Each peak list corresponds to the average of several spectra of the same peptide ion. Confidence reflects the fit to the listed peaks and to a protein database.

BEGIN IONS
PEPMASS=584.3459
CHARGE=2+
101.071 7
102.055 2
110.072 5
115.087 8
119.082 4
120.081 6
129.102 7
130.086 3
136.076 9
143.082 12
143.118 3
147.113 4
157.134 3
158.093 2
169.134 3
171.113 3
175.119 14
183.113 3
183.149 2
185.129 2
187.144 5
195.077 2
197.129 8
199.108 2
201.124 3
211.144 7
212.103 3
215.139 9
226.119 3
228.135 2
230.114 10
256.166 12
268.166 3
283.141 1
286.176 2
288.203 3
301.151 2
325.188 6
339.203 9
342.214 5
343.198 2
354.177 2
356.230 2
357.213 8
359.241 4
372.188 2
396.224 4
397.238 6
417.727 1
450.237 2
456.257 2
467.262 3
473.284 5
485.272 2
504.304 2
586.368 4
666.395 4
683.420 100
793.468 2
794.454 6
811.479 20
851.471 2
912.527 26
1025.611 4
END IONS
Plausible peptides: {"AALTQPLNALR": "99%"}
Modified residues: none; Calculated monoisotopic mass: 1166.6772 Da; Intensity explained: 80%
Identified fragments:
175.119,y1
288.203,y2
359.241,y3
473.284,y4
586.368,y5
683.420,y6
342.214,y6(2+)
811.479,y7
912.527,y8
1025.611,y9
143.082,b2
256.166,b3
357.213,b4
485.272,b5
158.093,y1-17
456.257,y4-17
666.395,y6-17
794.454,y7-17
504.304,y9-18(2+)
339.203,b4-18
467.262,b5-18
115.087,a2
157.134,int. AL-28
183.149,int. PL-28
185.129,int. AL
187.144,int. LT-28
197.129,int. LT-18
211.144,int. PL
212.103,int. TQ-18
215.139,int. LT
226.119,int. QP
228.135,int. LN
230.114,int. TQ
268.166,int. ALT-18
286.176,int. ALT
325.188,int. PLN
343.198,int. LTQ
396.224,int. PLNA
101.071,immonium Q

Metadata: The sample derives from Escherichia coli. Fragmentation: HCD.